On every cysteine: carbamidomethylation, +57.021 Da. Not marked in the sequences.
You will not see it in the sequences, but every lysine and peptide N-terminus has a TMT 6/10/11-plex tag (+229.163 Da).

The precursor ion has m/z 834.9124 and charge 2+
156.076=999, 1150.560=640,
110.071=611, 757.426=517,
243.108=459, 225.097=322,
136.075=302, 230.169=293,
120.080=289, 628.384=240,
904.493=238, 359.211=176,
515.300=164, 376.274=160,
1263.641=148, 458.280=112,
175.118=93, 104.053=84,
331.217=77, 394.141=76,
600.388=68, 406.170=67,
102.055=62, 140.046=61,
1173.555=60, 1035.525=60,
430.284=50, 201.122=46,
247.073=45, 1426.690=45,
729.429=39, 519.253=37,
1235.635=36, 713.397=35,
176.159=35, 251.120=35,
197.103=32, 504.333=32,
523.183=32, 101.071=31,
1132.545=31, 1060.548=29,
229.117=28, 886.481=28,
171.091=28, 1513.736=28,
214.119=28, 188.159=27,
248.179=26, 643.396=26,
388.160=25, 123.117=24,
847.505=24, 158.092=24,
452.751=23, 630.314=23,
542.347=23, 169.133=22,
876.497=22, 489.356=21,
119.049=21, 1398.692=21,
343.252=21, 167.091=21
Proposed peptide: EVGIEFMDLYSH (high, 99%)
Mods: only the fixed ones
Chemical formula: C73[13C]4H114N15[15N]O23S
Precursor error: +2.1 ppm
Bond coverage: 11 of 11
Protein match: MPN domain-containing protein (NEMVEDRAFT_v1g185061, A7S335)
Residues: 832-843
Taxon: Nematostella vectensis
Specificity: one end was not made by the enzyme
Stretches of unproven order: none
Fragment ions: 102.06 -> E immonium; 104.05 -> M immonium; 110.07 -> H immonium; 120.08 -> F immonium; 136.08 -> Y immonium; 156.08 -> y1; 201.12 -> internal DL-CO; 225.10 -> y2-H2O; 229.12 -> internal DL; 230.17 -> cleaved tag; 243.11 -> y2; 247.07 -> internal MD; 331.22 -> a1; 359.21 -> b1; 388.16 -> y3-H2O; 394.14 -> internal FMD; 406.17 -> y3; 430.28 -> a2; 458.28 -> b2; 515.30 -> b3; 519.25 -> y4; 523.18 -> internal EFMD; 600.39 -> a4; 628.38 -> b4; 729.43 -> a5; 757.43 -> b5; 876.50 -> a6; 886.48 -> b6-H2O; 904.49 -> b6; 1035.53 -> b7; 1132.55 -> b8-H2O; 1150.56 -> b8; 1263.64 -> b9; 1513.74 -> b11

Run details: Source species: Nematostella vectensis. Conditions of this sample: material: decellularized mesoglea (extracellular matrix). Proteins were digested with trypsin. The instrument was Q Exactive.